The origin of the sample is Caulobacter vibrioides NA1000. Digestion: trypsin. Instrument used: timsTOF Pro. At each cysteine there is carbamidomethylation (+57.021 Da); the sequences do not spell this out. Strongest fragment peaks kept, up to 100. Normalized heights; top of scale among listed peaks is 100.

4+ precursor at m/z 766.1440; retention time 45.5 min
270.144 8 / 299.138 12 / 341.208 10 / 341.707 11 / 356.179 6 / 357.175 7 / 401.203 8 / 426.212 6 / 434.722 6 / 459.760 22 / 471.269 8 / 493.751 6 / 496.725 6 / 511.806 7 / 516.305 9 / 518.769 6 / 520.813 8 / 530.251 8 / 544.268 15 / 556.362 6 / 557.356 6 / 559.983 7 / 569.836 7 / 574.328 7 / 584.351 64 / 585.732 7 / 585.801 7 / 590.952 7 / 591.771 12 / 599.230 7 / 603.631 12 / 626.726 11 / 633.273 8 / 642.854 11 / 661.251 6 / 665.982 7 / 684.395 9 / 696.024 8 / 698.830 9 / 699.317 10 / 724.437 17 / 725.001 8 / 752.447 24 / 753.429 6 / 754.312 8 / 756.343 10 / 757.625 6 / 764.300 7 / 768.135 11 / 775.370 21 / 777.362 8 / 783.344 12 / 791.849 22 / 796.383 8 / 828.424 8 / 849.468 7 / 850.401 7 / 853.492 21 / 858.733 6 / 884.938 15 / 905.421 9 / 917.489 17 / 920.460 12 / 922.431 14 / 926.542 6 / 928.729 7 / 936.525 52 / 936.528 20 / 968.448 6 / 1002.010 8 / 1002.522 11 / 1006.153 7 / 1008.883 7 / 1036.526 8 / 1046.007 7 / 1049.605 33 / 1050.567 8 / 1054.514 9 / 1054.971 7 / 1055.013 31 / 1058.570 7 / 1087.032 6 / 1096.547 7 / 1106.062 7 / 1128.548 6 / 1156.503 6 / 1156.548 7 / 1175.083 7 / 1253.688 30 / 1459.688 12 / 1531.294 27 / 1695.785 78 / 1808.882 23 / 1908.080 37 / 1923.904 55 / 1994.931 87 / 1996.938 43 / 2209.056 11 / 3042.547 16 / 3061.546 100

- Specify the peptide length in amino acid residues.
  Its length is 30 residues.

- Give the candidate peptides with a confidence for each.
  RGLSGLPATTIADIIADHEAHFSDAQAAGR (almost certain, 99%)

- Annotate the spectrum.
  precursor: 3061.55
y19: 1994.93
y16: 1695.79
b6: 584.35
y18: 1923.90
b11-H2O: 1049.61
b13: 1253.69
b8: 752.45
y17: 1808.88
y15 2+: 791.85
b9: 853.49
y8: 775.37
b10-H2O: 936.53
y9: 922.43
y17 3+: 603.63
b27 3+: 920.46
y15-NH3 2+: 783.34
y21: 2209.06
y14 2+: 756.34
b7 2+: 341.21
y13 2+: 698.83
y9-NH3: 905.42
y20 2+: 1054.51
int(PAT): 270.14
b5: 471.27
int(TIAD): 401.20
y10 2+: 530.25
y20-NH3 2+: 1046.01
b12 2+: 569.84
a6: 556.36

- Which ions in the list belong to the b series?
  b5, b6, b7, b8, b9, b12, b13 and b27.